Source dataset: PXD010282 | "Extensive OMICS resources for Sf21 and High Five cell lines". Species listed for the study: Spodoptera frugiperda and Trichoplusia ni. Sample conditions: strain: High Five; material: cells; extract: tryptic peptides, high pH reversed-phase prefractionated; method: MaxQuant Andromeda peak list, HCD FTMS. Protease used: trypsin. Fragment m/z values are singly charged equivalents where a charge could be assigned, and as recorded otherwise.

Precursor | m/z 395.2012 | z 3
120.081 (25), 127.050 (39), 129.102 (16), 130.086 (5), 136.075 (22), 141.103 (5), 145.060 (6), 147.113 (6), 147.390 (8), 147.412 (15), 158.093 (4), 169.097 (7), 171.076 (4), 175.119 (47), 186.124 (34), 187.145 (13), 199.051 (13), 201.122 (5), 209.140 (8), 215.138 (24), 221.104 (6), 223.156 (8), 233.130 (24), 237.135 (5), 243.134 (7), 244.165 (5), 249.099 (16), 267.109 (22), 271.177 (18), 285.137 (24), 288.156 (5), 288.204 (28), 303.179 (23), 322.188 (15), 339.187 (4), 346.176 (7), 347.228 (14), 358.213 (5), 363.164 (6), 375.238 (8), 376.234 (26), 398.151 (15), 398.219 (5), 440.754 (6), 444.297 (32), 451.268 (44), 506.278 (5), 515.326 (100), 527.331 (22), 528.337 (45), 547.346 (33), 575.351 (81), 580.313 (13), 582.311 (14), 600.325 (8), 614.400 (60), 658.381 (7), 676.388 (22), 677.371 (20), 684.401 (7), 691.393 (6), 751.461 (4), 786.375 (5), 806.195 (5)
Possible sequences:
  GDMEHVAGVLR, probability 0.99
PTMs: none
Theoretical neutral mass: 1182.5815 Da
Precursor mass error: +0.2 ppm
Bond coverage: 8 of 10
Measured neutral mass: 1182.582 Da
Explained peaks:
120.081 25 ?
127.050 39 ?
129.102 16 ?
130.086 5 ?
136.075 22 ?
141.103 5 ?
145.060 6 a2
147.113 6 ?
147.390 8 ?
147.412 15 ?
158.093 4 y1-NH3
169.097 7 ?
171.076 4 ?
175.119 47 y1
186.124 34 ?
187.145 13 ?
199.051 13 ?
201.122 5 ?
209.140 8 ?
215.138 24 ?
221.104 6 ?
223.156 8 ?
233.130 24 ?
237.135 5 ?
243.134 7 ?
244.165 5 ?
249.099 16 ?
267.109 22 ?
271.177 18 y2-NH3
285.137 24 ?
288.156 5 ?
288.204 28 y2
303.179 23 ?
322.188 15 ?
339.187 4 ?
346.176 7 ?
347.228 14 ?
358.213 5 ?
363.164 6 ?
375.238 8 ?
376.234 26 y7²⁺
398.151 15 internal MEH
398.219 5 ?
440.754 6 y8²⁺
444.297 32 y4
451.268 44 ?
506.278 5 y9²⁺
515.326 100 y5
527.331 22 ?
528.337 45 ?
547.346 33 ?
575.351 81 ?
580.313 13 ?
582.311 14 ?
600.325 8 ?
614.400 60 y6
658.381 7 ?
676.388 22 ?
677.371 20 ?
684.401 7 ?
691.393 6 ?
751.461 4 y7
786.375 5 ?
806.195 5 ?